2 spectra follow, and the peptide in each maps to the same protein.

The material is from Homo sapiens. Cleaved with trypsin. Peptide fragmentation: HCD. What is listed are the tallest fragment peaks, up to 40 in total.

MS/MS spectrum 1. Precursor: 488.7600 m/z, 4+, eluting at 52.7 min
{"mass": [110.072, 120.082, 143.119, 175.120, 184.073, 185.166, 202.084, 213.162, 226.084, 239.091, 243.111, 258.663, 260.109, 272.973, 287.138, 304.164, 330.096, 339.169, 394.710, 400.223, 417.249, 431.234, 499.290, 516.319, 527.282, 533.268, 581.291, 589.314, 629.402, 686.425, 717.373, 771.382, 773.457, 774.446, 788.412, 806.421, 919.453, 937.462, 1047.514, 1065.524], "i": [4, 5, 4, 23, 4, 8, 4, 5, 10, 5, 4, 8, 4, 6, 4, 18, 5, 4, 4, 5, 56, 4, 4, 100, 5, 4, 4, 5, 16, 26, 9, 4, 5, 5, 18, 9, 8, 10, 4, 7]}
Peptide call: ENLLHQAMQNSGIVLER, probability 0.99
Ions assigned: imm(H) = 110.072; y1+ = 175.120; int(NS-H2O) = 184.073; int(IV-CO) = 185.166; int(NS) = 202.084; int(IV) = 213.162; b2-H2O+ = 226.084; int(QN) = 243.111; y4++ = 258.663; int(MQ) = 260.109; y2-NH3+ = 287.138; y2+ = 304.164; b3-H2O+ = 339.169; b7-H2O++ = 394.710; y3-NH3+ = 400.223; y3+ = 417.249; y4-NH3+ = 499.290; y4+ = 516.319; b9++ = 533.268; b5-H2O+ = 589.314; y5+ = 629.402; y6+ = 686.425; b6-H2O+ = 717.373; y7+ = 773.457; b7-H2O+ = 788.412; b7+ = 806.421; b8-H2O+ = 919.453; b8+ = 937.462; b9-H2O+ = 1047.514; b9+ = 1065.524

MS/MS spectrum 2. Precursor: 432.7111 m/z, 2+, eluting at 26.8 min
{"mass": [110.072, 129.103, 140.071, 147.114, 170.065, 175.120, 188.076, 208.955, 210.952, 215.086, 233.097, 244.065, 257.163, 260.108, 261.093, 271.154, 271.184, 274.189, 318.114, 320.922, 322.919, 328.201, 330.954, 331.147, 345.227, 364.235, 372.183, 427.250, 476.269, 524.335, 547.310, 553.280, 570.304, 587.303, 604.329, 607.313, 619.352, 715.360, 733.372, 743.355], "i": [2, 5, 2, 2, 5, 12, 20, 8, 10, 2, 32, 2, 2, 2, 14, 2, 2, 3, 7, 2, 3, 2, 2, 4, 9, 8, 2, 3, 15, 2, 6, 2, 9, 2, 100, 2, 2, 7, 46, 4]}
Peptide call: MEGAMAVR, probability 0.99
Ions assigned: y1+ = 175.120; a2+ = 233.097; y2-NH3+ = 257.163; int(GAM) = 260.108; b2+ = 261.093; y2+ = 274.189; b3+ = 318.114; y3-NH3+ = 328.201; int(GAMA) = 331.147; y3+ = 345.227; y4+ = 476.269; y5+ = 547.310; y6-NH3+ = 587.303; y6+ = 604.329; y7-H2O+ = 715.360; y7+ = 733.372

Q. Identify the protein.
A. Transcription factor E4F1 (E4F1, Q66K89).

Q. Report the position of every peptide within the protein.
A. MEGAMAVR (1-8), ENLLHQAMQNSGIVLER (368-384).

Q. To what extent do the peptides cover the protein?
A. 25 of 784 residues covered (3%).